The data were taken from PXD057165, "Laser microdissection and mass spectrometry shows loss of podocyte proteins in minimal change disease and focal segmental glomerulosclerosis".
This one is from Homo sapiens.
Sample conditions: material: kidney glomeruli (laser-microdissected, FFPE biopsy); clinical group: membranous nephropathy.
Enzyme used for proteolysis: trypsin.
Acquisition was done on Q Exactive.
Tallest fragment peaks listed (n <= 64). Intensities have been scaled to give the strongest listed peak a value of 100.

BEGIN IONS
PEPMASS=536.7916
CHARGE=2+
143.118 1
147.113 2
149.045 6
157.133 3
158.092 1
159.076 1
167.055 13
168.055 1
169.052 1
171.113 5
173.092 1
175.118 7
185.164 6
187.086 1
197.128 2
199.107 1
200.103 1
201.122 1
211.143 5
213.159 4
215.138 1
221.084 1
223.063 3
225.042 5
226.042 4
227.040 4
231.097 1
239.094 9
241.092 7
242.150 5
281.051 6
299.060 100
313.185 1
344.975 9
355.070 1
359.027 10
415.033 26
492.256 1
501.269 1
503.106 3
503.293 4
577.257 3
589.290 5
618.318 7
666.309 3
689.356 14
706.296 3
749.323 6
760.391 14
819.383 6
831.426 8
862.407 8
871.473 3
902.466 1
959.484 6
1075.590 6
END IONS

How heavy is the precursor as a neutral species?
M = (m/z − 1.00728) × 2 = 1071.569 Da.

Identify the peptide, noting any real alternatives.
1) LGAAAADAVTGR: 99%

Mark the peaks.
m/z 143.118: a2
m/z 158.092: y1-NH3
m/z 171.113: b2
m/z 175.118: y1
m/z 200.103: int. GAA
m/z 242.150: b3
m/z 313.185: b4
m/z 503.293: y5
m/z 618.318: y6
m/z 689.356: y7
m/z 760.391: y8
m/z 831.426: y9
m/z 902.466: y10
m/z 959.484: y11

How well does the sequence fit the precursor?
The mass error is +1.3 ppm, as the calculated m/z is 536.7909.

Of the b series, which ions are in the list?
b2, b3 and b4.

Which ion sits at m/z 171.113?
Peak at m/z 171.113, assigned b2: the first 2 residues (LG), charge 1+.

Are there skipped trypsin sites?
None present.